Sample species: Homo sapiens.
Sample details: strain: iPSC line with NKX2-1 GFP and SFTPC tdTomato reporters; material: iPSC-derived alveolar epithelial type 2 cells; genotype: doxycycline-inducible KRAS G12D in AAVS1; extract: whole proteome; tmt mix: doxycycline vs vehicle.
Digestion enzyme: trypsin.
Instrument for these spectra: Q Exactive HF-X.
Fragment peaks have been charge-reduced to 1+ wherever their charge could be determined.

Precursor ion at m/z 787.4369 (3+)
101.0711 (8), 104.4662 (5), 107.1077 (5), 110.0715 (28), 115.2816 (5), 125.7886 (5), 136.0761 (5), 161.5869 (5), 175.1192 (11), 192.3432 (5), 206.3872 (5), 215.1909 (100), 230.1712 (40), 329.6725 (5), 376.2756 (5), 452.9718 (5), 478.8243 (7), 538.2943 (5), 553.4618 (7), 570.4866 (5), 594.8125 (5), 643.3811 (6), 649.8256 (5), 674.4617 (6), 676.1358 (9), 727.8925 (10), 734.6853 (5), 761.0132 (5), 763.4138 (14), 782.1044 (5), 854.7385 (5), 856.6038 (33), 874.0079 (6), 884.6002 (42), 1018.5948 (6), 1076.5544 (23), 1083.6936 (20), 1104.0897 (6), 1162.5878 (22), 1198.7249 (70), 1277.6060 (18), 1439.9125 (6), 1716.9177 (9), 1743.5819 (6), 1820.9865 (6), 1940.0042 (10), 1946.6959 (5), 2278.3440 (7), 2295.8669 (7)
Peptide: (tmt)-K(tmt)SPLAQDSPSQGSPALYR
Conf.: 90%
Formula: C98[13C]8H172N26[15N]2O32
Calculated monoisotopic mass: 2359.2902 Da
Mass error: -0.5 ppm
Bond coverage: 7 of 17
Protein: Cell division cycle-associated protein 2 (CDCA2, Q69YH5)
Protein's organism: Homo sapiens
Observed mass: 2359.289 Da
Peak annotations:
101.0711,imm. Q
136.0761,imm. Y
175.1192,y1
230.1712,cleaved tag
643.3811,b8(2+)
674.4617,b2
763.4138,y7
856.6038,a4
884.6002,b4
1083.6936,b6
1162.5878,y11
1198.7249,b7
1277.6060,y12
1820.9865,b14-H2O